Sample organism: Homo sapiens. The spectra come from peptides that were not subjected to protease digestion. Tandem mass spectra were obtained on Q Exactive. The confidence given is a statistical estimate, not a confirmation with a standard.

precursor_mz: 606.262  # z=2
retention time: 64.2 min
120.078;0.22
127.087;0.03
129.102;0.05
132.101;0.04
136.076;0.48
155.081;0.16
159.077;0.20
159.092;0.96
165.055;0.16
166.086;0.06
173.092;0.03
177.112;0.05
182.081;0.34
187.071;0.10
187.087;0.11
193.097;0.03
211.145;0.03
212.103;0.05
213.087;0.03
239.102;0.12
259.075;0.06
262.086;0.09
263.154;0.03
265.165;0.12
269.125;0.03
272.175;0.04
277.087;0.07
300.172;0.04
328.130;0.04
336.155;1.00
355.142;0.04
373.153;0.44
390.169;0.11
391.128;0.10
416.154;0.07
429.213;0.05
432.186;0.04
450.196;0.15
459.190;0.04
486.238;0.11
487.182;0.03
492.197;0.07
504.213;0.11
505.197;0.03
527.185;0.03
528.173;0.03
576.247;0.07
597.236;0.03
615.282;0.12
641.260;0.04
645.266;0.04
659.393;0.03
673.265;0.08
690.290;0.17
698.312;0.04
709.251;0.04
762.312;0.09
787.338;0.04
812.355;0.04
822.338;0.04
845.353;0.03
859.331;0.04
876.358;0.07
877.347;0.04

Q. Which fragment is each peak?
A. internal PG-CO (127.087); Y immonium (136.076); internal PG (155.081); a2 (159.077); W immonium (159.092); y1 (182.081); b2 (187.071); internal NP (212.103); y2 (239.102); internal EM(ox)-H2O (259.075); internal M(ox)N (262.086); internal NPG (269.125); internal WL-CO (272.175); internal EM(ox) (277.087); internal WL (300.172); y3 (336.155); b3-H2O (355.142); b3 (373.153); internal LEM(ox) (390.169); internal EM(ox)N (391.128); internal WLE (429.213); y4-H2O (432.186); y4 (450.196); b4 (486.238); internal LEM(ox)N (504.213); internal WLEM(ox) (576.247); y5 (597.236); b5 (615.282); b6-CH4SO (698.312); y6-NH3 (709.251); b6 (762.312); b7-CH4SO (812.355); y7-NH3 (822.338); b7-NH3 (859.331); b7 (876.358)

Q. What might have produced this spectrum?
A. DAWLEM(ox)NPGY (prob. 0.99)

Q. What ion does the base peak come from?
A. The ion at m/z 336.155 is y3, corresponding to the last 3 residues (PGY), charge 1+.

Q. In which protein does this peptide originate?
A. SWI/SNF-related matrix-associated actin-dependent regulator of chromatin subfamily A member 2 (SMARCA2, P51531), residues 618 to 627.